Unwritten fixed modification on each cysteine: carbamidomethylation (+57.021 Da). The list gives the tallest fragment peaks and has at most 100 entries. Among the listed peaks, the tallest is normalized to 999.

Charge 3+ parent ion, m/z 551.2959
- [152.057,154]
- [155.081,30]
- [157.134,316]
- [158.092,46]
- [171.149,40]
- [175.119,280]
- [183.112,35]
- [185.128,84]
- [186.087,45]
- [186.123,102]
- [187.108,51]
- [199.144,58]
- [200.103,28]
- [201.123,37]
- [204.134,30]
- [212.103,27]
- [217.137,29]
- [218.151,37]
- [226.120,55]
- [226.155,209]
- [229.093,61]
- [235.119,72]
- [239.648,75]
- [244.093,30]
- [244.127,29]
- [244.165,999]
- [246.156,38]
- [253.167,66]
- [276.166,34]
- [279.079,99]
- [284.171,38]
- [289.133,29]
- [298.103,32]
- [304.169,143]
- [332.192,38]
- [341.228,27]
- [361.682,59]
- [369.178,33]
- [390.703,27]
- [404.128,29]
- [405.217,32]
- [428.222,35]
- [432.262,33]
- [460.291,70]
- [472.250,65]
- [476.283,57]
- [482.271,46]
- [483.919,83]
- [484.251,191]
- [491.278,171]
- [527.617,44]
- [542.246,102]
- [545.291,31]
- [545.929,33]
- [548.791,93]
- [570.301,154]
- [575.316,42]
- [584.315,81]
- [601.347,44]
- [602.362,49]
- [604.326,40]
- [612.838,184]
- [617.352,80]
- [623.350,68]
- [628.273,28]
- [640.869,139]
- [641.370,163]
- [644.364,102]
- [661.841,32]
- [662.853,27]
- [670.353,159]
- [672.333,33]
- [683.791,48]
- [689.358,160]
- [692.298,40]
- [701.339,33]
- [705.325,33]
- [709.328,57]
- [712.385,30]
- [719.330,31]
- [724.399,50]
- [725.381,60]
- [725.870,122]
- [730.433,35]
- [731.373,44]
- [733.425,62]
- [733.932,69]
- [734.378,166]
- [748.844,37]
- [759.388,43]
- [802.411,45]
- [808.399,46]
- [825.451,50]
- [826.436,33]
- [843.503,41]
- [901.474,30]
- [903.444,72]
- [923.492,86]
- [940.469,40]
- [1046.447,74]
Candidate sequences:
1. ALQDKDTTFTVTRR, very high
Modifications: none; Formula: C70H118N22O24; Precursor mass error: -1.9 ppm; Share of listed intensity explained: 24%; Protein: N-methylproline demethylase, putative (SPO0166, Q5LWW9); Protein's organism: Ruegeria pomeroyi; Order taken from the database: T7-R13
Marked peaks: 175.12 y1 | 491.28 y8++ | 548.79 y9++ | 612.84 y10++ | 670.35 y11++ | 734.38 y12++ | 527.62 y13+++ | 185.13 b2 | 158.09 y1-NH3 | 482.27 y8-H2O++ | 604.33 y10-NH3++ | 661.84 y11-NH3++ | 725.38 y12-H2O++ | 725.87 y12-NH3++ | 157.13 a2 | 545.29 precursor-H2O+++ | 826.44 precursor++

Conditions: Species listed for the study: Alteromonas macleodii and Ruegeria pomeroyi DSS-3. Experimental condition: strain: DSS-3; material: cells; medium: glucose + acetate. The proteins were cleaved with trypsin. MS/MS acquired on Orbitrap Fusion.